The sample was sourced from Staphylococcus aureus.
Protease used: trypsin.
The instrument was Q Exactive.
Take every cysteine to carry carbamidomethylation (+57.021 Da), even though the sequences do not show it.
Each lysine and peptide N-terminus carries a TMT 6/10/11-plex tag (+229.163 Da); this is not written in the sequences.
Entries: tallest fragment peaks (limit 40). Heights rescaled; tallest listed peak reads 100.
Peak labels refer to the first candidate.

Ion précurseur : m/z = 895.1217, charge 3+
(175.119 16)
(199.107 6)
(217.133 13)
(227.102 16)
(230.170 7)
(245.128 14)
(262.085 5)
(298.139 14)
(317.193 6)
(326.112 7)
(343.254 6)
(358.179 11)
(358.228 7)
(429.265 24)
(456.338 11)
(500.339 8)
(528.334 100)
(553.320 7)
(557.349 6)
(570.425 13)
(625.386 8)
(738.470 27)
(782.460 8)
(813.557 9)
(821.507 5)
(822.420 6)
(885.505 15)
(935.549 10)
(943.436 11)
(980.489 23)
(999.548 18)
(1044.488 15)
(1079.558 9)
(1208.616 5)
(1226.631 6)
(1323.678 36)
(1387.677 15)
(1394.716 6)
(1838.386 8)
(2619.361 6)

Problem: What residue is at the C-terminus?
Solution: Arginine, i.e. R.

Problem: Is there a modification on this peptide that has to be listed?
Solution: Yes, modified as follows: oxidation on M6 and oxidation on M17.

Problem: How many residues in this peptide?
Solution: It contains 23 residues.

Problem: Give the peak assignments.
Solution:
mz,ion
175.119,y1
317.193,y3
553.320,y5
1044.488,y10
1387.677,y13
358.228,b1
429.265,b2
528.334,b3
625.386,b4
738.470,b5
885.505,b6
999.548,b7
822.420,y8-CH4SO
980.489,y10-CH4SO
1079.558,y11-CH4SO
1226.631,y12-CH4SO
1323.678,y13-CH4SO
1394.716,y14-CH4SO
821.507,b6-CH4SO
935.549,b7-CH4SO
1208.616,b9-NH3
500.339,a3
199.107,int(PE-CO)
217.133,int(PF-CO)
227.102,int(PE)
245.128,int(PF)
262.085,int(M[Oxidation]N)
298.139,int(PEA)
358.179,int(PLM[Oxidation])
230.170,tag ion

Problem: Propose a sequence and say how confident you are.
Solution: QAVPLM[Oxidation]NPEAPFVGTGM[Oxidation]EHVAAR, 98%